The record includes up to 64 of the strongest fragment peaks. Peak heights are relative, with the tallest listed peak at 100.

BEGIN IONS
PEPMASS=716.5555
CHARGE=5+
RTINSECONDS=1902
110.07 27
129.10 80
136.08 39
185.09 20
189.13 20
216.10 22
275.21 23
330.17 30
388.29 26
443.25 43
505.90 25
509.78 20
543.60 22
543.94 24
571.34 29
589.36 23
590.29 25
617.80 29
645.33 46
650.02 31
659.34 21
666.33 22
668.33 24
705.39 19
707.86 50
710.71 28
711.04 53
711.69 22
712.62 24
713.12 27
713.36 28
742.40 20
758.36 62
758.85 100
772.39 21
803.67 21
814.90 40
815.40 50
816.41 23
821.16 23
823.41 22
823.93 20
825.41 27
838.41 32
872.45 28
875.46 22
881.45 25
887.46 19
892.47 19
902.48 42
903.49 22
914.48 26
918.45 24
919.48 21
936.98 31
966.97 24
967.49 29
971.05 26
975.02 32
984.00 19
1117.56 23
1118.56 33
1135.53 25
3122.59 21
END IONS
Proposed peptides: {"QTAAYGHFGRTDLDLPWEM(ox)TDKAEALKEQAGL": 0.60}
Labelled peaks: 110.07 is H immonium; 136.08 is Y immonium; 189.13 is y2; 758.36 is b14-H2O^2; 758.85 is b14-NH3^2; 814.90 is b15-H2O^2; 815.40 is b15-NH3^2; 816.41 is y15-H2O^2; 825.41 is y15^2; 918.45 is y16^2; 966.97 is y17^2

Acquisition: Species sampled: Acididesulfobacillus acetoxydans. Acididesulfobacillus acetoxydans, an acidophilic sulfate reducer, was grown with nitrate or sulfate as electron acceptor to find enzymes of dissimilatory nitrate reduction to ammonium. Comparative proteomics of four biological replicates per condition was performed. Experimental condition: strain: DSM 29876; material: cells; medium: anoxic basal medium with glycerol and yeast extract; time: mid-exponential phase; treatment: sulfate as electron acceptor (20 mM sulfate). The proteins were cleaved with trypsin. Instrument: Orbitrap Exploris 480 (fragmentation by HCD).